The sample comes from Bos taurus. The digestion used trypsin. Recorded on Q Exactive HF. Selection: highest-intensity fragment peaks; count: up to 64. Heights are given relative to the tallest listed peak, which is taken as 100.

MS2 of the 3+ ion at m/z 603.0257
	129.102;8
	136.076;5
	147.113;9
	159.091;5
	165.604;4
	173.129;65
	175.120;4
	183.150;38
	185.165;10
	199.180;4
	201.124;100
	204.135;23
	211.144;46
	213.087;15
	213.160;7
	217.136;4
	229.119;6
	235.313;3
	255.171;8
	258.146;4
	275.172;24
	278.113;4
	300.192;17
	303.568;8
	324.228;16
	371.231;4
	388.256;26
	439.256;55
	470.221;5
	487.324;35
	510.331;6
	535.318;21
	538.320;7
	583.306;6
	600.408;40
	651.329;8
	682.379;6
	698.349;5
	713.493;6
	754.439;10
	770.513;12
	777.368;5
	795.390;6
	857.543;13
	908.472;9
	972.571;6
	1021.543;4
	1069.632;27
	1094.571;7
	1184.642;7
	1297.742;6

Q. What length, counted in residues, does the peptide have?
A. 18 residues in total.

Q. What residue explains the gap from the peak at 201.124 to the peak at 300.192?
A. Observed 99.068, residue mass 99.068, matched to valine (V).

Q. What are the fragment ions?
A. 147.113 = y1 +K, 204.135 = y2 +G, 275.172 = y3 +A, 388.256 = y4 +L, 487.324 = y5 +V, 600.408 = y6 +L, 713.493 = y7 +L, 770.513 = y8 +G, 857.543 = y9 +S, 972.571 = y10 +D, 1069.632 = y11 +P, 535.318 = y11^2, 1184.642 = y12 +D, 1297.742 = y13 +L, 754.439 = y15^2 +PL, 201.124 = b2 +SL, 300.192 = b3 +V, 510.331 = b5 +PL, 1094.571 = b11, 129.102 = y1-H2O, 258.146 = y3-NH3, 371.231 = y4-NH3, 173.129 = a2, 183.150 = int PL-CO, 185.165 = int LV-CO, 211.144 = int PL, 213.087 = int DP, 213.160 = int LV, 229.119 = int LD, 324.228 = int PLL, 439.256 = int PLLD, 470.221 = int PDSGL, 583.306 = int PDSGLL

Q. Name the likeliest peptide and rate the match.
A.
#1 SLVPLLDPDSGLLVLAGK, 0.99